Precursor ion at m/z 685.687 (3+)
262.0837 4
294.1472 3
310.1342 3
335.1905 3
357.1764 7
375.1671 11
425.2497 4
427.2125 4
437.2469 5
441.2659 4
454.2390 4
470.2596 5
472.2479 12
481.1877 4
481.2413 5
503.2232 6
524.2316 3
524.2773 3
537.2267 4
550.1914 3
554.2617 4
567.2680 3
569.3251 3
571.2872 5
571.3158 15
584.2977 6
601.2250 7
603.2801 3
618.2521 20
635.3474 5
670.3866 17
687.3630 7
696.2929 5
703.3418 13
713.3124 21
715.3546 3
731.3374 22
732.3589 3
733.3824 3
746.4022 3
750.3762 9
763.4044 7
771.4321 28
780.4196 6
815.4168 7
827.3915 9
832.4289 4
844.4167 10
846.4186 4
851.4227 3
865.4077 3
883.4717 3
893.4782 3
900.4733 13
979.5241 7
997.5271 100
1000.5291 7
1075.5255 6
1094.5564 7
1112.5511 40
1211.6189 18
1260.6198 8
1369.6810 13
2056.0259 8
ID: M(ox)NLQDLLVDPETVVHSTK - high, 99%
Mods: oxidation on M1
Theoretical neutral mass: 2054.0354 Da
Share of listed intensity explained: 66%
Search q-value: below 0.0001
Measured neutral mass: 2054.039 Da
Interpreted peaks:
  335.1905 y3
  472.2479 y4
  571.3158 y5
  670.3866 y6
  771.4321 y7
  900.4733 y8
  997.5271 y9
  1112.5511 y10
  1211.6189 y11
  262.0837 b2
  375.1671 b3
  503.2232 b4
  618.2521 b5
  731.3374 b6
  844.4167 b7
  454.2390 y4-H2O
  832.4289 y15-NH3(2+)
  601.2250 b5-NH3
  780.4196 b7-CH4SO
  827.3915 b7-NH3
  703.3418 a6
  357.1764 LQD internal
  427.2125 PETV internal
  437.2469 TVVH internal
  441.2659 DLLV internal
  470.2596 LQDL internal

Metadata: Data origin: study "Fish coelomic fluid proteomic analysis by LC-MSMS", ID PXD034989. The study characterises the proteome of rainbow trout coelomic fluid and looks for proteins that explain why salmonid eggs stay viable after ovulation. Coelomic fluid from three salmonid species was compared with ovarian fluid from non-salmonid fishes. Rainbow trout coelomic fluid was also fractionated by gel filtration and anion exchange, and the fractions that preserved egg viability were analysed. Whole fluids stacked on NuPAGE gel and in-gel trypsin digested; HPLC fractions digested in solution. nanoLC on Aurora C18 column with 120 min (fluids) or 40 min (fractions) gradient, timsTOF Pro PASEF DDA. The protease here was trypsin. Acquired on timsTOF Pro.